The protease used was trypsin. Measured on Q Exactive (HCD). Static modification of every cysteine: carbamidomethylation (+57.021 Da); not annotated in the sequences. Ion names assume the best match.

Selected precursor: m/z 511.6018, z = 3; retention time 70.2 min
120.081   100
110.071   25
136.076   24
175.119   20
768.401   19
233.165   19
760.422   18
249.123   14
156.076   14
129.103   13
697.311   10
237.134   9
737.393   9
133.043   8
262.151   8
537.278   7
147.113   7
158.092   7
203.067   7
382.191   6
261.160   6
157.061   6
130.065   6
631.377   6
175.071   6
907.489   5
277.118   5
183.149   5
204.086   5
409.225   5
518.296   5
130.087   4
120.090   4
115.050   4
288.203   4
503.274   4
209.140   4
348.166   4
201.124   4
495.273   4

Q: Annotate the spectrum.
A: 110.071: H immonium | 120.081: F immonium | 133.043: C(cam) immonium | 158.092: y1-NH3+ | 175.119: y1+ | 262.151: y2+ | 382.191: b3+ | 409.225: y3+ | 495.273: b4+ | 537.278: y4+ | 697.311: y5+ | 737.393: b6+

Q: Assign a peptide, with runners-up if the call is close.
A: LHMLLEVCQFSR [confident, 99%]
Likely also present: IFELTELR/2 at m/z 510.79, with 261.160: b2+ | 288.203: y2+ | 518.296: y4+ | 631.377: y5+ | 760.422: y6+ | 907.489: y7+